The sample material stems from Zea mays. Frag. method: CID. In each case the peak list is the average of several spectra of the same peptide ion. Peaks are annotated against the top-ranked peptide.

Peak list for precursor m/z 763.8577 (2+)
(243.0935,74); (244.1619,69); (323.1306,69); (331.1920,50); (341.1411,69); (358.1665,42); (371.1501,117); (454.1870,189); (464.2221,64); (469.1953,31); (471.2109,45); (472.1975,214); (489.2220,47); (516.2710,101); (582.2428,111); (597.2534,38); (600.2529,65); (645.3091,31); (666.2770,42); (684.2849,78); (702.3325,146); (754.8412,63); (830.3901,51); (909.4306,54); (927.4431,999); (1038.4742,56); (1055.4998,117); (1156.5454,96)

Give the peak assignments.
m/z 243.09: b2
m/z 244.16: y2
m/z 331.19: y3
m/z 358.17: internal QTQ
m/z 371.15: b3
m/z 454.19: b4-H2O
m/z 464.22: y10^2+
m/z 469.20: internal PQGEG
m/z 472.20: b4
m/z 516.27: y6
m/z 582.24: b5-H2O
m/z 600.25: b5
m/z 645.31: y7
m/z 702.33: y8
m/z 754.84: precursor-H2O^2+
m/z 830.39: y9
m/z 909.43: y10-H2O
m/z 927.44: y10
m/z 1038.47: y11-NH3
m/z 1055.50: y11
m/z 1156.55: y12

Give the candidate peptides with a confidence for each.
(+42.01)-AEQTQPQGEGGASPK 99%

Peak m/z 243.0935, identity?
mz=243.0935; ion=b2; description=the first 2 residues (AE), charge 1+

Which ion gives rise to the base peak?
The ion at m/z 927.4431 is y10, corresponding to the last 10 residues (PQGEGGASPK), charge 1+.

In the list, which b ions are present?
b2, b3, b4 and b5.

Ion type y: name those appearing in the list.
y2, y3, y6, y7, y8, y9, y10, y11 and y12.